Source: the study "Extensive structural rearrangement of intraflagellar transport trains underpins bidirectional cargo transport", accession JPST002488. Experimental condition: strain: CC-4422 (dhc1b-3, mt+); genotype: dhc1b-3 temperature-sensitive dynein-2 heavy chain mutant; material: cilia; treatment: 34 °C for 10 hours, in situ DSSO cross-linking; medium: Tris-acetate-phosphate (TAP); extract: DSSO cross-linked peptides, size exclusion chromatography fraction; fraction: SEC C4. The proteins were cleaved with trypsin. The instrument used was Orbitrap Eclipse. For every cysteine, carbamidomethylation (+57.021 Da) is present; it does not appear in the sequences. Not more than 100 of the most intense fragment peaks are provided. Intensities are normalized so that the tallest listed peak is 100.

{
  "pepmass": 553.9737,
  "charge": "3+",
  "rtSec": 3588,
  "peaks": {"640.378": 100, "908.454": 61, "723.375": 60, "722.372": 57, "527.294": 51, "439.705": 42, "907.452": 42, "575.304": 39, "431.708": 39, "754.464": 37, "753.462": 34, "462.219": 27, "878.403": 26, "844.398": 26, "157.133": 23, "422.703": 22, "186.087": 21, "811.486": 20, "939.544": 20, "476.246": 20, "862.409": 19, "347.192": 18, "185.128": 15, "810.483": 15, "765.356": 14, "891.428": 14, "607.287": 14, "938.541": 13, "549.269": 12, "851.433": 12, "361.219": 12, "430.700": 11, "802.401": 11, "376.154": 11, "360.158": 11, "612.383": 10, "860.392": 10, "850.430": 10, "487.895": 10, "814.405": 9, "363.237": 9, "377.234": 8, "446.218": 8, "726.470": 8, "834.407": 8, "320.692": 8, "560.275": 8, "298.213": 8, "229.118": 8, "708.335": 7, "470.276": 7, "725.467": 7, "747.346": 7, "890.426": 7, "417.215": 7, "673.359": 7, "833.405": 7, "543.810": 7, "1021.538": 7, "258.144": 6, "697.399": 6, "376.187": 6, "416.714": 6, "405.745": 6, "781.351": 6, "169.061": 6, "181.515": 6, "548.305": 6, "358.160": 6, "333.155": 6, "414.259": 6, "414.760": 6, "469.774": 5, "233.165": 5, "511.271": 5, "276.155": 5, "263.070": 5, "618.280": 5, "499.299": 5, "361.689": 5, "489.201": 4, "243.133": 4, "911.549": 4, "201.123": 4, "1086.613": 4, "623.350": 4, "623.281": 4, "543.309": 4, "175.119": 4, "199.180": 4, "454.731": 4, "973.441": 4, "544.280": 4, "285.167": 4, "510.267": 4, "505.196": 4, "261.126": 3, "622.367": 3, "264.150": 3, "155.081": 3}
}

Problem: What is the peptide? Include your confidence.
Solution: QRLELLGQFLDAEK 99%

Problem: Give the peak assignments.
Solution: b5 (640.378), y6 (722.372), b4 (527.294), y8 (907.452), y5 (575.304), b6 (753.462), y4 (462.219), y3 (347.192), b7 (810.483), b8 (938.541), a5 (612.383), y7 (850.430), b6 2+ (377.234), b5 2+ (320.692), a6 (725.467), y8-NH3 (890.426), y7-NH3 (833.405), y2-H2O (258.144), int. FLD (376.187), y7-H2O 2+ (416.714), b7 2+ (405.745), int. GQF (333.155), b8 2+ (469.774), y2 (276.155), a4 (499.299), y6 2+ (361.689), b5-NH3 (623.350), b9 2+ (543.309), b2 (285.167), b4-NH3 (510.267), b5-H2O (622.367), b4 2+ (264.150)

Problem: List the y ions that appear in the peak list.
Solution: y2, y3, y4, y5, y6, y7 and y8.

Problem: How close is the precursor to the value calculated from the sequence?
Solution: Calculated m/z: 553.9737; error: +0.1 ppm.